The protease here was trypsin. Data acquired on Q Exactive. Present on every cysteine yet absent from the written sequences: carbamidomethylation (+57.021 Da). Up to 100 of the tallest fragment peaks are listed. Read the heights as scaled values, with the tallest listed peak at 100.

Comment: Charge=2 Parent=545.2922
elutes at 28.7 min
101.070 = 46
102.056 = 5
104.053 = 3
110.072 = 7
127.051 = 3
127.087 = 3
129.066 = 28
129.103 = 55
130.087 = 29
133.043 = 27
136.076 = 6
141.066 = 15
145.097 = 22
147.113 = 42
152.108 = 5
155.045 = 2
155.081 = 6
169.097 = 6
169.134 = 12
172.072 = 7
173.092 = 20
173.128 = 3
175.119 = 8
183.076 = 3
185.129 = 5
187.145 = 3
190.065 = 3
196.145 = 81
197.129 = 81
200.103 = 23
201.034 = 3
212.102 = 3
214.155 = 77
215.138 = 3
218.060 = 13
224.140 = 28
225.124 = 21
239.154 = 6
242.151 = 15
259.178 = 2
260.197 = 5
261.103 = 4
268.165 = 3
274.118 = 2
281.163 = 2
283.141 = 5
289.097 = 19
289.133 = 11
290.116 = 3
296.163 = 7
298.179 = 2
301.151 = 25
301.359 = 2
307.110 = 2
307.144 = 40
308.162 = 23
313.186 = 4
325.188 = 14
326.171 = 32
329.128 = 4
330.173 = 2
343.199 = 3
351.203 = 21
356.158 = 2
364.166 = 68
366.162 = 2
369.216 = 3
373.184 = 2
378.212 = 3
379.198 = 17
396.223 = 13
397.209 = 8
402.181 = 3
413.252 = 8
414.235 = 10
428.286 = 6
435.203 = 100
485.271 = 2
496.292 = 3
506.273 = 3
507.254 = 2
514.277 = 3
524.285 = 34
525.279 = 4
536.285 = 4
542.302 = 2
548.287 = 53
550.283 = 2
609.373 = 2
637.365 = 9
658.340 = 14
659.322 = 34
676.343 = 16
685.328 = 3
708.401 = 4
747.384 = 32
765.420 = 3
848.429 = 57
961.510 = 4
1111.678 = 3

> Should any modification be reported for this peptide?
None.

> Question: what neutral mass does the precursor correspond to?
1088.570 Da, found by subtracting 1.00728 from the m/z and multiplying the difference by 2.

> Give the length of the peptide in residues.
The peptide has 10 residues.

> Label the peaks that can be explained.
y1 147.113; y2 307.144; y3 364.166; y4 435.203; y5 548.287; y6 676.343; y7 747.384; y8 848.429; y9 961.510; b2 242.151; b3 343.199; b4 414.235; y1-H2O 129.103; y1-NH3 130.087; y2-H2O 289.133; y2-NH3 290.116; y6-NH3 659.322; b2-H2O 224.140; b2-NH3 225.124; b3-H2O 325.188; b3-NH3 326.171; b4-H2O 396.223; b4-NH3 397.209; b5-H2O 524.285; b6-H2O 637.365; b7-H2O 708.401; b8-H2O 765.420; a1 101.070; a2 214.155; p-H2O 2+ 536.285; internal-AG 129.066; internal-TA-CO 145.097; internal-TA-H2O 155.081; internal-TA 173.092; internal-IA 185.129; internal-LT-CO 187.145; internal-GC-CO 190.065; internal-LT-H2O 197.129; internal-AQ 200.103; internal-LT 215.138; internal-GC 218.060; internal-TAQ-H2O 283.141; internal-AGC 289.097; internal-TAQ 301.151; internal-AQI 313.186; internal-IAGC 402.181; imm C(cam) 133.043

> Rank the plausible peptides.
QLTAQIAGCK 99%